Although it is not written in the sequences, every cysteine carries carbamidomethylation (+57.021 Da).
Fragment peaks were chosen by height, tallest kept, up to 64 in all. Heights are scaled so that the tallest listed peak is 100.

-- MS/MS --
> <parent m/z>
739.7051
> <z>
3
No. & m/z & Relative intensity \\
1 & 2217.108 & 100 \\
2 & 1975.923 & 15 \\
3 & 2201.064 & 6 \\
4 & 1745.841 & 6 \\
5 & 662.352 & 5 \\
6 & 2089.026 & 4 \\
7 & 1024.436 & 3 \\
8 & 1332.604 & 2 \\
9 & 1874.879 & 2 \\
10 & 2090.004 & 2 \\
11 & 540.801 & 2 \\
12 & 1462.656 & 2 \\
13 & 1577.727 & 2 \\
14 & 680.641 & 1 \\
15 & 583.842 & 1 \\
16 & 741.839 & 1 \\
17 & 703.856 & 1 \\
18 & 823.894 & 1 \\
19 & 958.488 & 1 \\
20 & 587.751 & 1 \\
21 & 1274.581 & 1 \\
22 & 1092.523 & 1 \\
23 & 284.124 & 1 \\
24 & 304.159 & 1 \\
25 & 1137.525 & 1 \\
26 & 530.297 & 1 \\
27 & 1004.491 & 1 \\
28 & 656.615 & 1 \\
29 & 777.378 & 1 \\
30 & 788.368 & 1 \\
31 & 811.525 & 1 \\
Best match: KITEVALMGHLSCDTKEER (99%)
PTMs: only the fixed ones
Chemical formula: C92H157N27O32S2
Precursor mass error: +0.2 ppm
Share of listed intensity explained: 84%
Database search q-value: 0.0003
Protein: Apolipoprotein B-100 (APOB, P04114)
Taxon: Homo sapiens
Measured neutral mass: 2216.093 Da
Identified fragments: 304.159 y2 +ER, 662.352 y5 +TKE, 777.378 y6 +D, 1024.436 y8 +SC, 1137.525 y9 +L, 1274.581 y10 +H, 1462.656 y12 +MG, 788.368 y13^2 +L, 823.894 y14^2 +A, 1745.841 y15 +V, 1874.879 y16 +E, 1975.923 y17 +T, 2089.026 y18 +I, 540.801 b10^2, 2217.108 prec

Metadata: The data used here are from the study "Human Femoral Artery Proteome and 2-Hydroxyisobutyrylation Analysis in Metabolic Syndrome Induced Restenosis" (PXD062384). The sample originates from Homo sapiens. Tissue ground in liquid nitrogen, lysed in Triton X-100 buffer with protease inhibitors, acetone precipitated, trypsin digested, reduced and alkylated, desalted on Strata X SPE; Khib peptide enrichment for the modification analysis; timsTOF Pro LC-MS/MS. Digestion enzyme: trypsin. The peptides were measured on timsTOF Pro. Peaks come from MaxQuant's processed lists, in which most multiply charged fragments are given as 1+.